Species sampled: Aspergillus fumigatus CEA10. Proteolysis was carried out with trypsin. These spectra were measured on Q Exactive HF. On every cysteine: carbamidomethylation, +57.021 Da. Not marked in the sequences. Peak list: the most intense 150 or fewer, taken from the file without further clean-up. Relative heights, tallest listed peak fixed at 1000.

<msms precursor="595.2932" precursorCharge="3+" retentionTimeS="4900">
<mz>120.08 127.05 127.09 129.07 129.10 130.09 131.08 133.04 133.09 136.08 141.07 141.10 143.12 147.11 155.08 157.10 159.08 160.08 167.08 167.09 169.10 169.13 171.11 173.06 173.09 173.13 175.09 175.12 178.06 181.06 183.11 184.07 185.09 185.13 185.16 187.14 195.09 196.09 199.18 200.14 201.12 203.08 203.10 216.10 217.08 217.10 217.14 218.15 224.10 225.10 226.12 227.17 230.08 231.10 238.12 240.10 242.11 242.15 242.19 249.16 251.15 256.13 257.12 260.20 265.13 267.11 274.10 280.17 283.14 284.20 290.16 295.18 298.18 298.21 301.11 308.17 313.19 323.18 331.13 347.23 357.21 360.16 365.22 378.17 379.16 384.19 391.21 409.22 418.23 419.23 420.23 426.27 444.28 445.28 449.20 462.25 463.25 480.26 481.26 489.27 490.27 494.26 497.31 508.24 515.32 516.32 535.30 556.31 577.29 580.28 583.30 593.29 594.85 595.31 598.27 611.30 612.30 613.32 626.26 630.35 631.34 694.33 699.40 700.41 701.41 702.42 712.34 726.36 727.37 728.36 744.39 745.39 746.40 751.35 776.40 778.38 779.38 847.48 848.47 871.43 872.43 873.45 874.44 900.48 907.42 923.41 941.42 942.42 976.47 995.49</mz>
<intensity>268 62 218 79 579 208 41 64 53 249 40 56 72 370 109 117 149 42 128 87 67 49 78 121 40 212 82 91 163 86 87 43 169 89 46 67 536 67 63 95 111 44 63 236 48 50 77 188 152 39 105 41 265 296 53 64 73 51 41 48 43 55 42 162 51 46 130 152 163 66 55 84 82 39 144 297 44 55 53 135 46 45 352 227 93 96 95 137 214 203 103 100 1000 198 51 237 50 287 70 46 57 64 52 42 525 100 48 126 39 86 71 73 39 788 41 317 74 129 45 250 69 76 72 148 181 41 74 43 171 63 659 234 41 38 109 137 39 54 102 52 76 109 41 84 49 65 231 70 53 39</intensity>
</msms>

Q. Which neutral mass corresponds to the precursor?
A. That works out to 1782.858 Da: (m/z − 1.00728) × 3.

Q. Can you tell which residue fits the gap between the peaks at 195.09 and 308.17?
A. Measured gap 113.08 versus residue mass 113.08: a match to leucine or isoleucine (L/I).

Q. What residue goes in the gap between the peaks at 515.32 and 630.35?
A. The gap comes to 115.03. The residue that fits is aspartate (D), residue mass 115.03.

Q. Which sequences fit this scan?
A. GHLTAMTGDGVNDAPSLK - firm, 99%

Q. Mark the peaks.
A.
* 129.10 = y1-H2O
* 130.09 = y1-NH3
* 131.08 = TG-CO internal
* 141.07 = TG-H2O internal
* 141.10 = AP-CO internal
* 147.11 = y1
* 157.10 = GV internal
* 159.08 = TG internal
* 160.08 = TG internal 13C
* 167.09 = a2
* 169.10 = AP internal
* 173.06 = GD internal
* 173.09 = TA internal
* 173.13 = SL-CO internal
* 175.09 = AM-CO internal
* 183.11 = SL-H2O internal
* 185.09 = PS internal
* 195.09 = b2
* 196.09 = b2 13C
* 201.12 = SL internal
* 203.08 = AM internal
* 230.08 = ND internal
* 238.12 = APS-H2O internal
* 242.19 = y2-H2O
* 249.16 = y5-H2O^2
* 251.15 = HL internal
* 256.13 = APS internal
* 260.20 = y2
* 274.10 = TGD internal
* 280.17 = PSL-H2O internal
* 290.16 = b3-H2O
* 298.18 = PSL internal
* 301.11 = NDA internal
* 308.17 = b3
* 331.13 = TGDG internal
* 347.23 = y3
* 391.21 = b4-H2O
* 409.22 = b4
* 426.27 = y4-H2O
* 444.28 = y4
* 445.28 = y4 13C
* 462.25 = b5-H2O
* 463.25 = b5-H2O 13C
* 480.26 = b5
* 481.26 = b5 13C
* 497.31 = y5-H2O
* 515.32 = y5
* 516.32 = y5 13C
* 583.30 = a6
* 593.29 = b6-H2O
* 611.30 = b6
* 612.30 = b6 13C
* 613.32 = y6-NH3
* 630.35 = y6
* 631.34 = y6 13C
* 694.33 = b7-H2O
* 712.34 = b7
* 727.37 = y7-NH3
* 728.36 = y7-NH3 13C
* 744.39 = y7
* 745.39 = y7 13C
* 746.40 = y7 13C2
* 751.35 = b8-H2O
* 900.48 = y9
* 923.41 = b10-H2O
* 941.42 = b10
* 942.42 = b10 13C
Probably co-isolated: GPSVFPLAPSSK [z=2] - b2 155.08, b3 242.11, y4 418.23, y5 489.27, y7 699.40